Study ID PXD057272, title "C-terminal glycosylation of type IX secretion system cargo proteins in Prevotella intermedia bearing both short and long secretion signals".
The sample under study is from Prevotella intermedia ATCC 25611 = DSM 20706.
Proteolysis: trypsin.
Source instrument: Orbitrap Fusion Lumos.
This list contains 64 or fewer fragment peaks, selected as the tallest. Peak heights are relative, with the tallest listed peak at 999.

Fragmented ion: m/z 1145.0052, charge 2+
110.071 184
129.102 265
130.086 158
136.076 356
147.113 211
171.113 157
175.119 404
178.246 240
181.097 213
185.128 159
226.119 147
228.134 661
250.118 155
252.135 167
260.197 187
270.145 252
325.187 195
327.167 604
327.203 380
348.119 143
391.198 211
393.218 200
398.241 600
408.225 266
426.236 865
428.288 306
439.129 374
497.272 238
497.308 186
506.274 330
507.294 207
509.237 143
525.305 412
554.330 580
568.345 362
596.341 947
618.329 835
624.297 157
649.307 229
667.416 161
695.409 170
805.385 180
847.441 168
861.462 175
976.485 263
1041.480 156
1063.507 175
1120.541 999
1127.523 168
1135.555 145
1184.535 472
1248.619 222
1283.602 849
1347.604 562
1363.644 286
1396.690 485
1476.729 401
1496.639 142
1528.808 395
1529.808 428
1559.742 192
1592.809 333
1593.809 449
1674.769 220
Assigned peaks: 175.119 = y1 +R | 1127.523 = y9 | 1184.535 = y10 +G | 1347.604 = y11 +Y | 228.134 = b2 +LN | 391.198 = b3 +Y | 649.307 = y5-CH4SO | 847.441 = y7-CH4SO | 976.485 = y8-CH4SO | 1120.541 = y10-CH4SO | 1283.602 = y11-CH4SO | 1396.690 = y12-CH4SO | 1559.742 = y13-CH4SO | 1674.769 = y14-CH4SO | 136.076 = imm. Y
Suggested sequence: LNYC[Carbamidomethyl]DYLYGSEVVNM[Oxidation]NYR
ID confidence: 90%
Modifications: carbamidomethylation on C4 and oxidation on M15 | Molecular formula: C100H145N25O33S2